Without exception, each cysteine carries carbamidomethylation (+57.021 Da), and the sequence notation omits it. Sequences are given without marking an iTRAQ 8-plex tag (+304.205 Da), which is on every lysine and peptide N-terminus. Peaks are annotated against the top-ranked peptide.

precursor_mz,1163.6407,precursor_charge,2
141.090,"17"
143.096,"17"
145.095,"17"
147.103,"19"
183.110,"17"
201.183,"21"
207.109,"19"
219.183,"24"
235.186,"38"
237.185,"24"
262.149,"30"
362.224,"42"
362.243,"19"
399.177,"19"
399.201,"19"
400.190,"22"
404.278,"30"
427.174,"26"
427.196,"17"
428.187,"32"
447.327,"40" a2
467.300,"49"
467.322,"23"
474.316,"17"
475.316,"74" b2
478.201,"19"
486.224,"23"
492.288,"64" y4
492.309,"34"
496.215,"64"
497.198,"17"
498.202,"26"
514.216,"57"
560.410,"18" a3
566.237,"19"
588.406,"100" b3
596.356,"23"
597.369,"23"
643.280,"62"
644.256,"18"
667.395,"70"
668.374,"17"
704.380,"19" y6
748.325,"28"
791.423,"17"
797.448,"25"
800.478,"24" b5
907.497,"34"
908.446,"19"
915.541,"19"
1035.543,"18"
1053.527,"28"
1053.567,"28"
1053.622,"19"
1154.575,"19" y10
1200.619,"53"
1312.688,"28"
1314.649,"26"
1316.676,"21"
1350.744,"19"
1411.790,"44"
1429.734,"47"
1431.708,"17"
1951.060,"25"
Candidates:
1. GILPDDVASYSLSPDGLFR	fairly high, 90%
PTMs: only the fixed ones
Elemental formula: C98[13C]7H164N25[15N]O33
Error: +21.9 ppm
Share of listed intensity explained: 19%
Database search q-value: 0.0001

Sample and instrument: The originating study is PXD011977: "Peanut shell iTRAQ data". The sample was obtained from Arachis hypogaea. Sample conditions: run type: fraction series; material: shell; extract: high-pH reversed-phase peptide fraction; itraq channels: mixed treatment conditions. Enzyme: trypsin. Tandem mass spectra were obtained on TripleTOF 5600.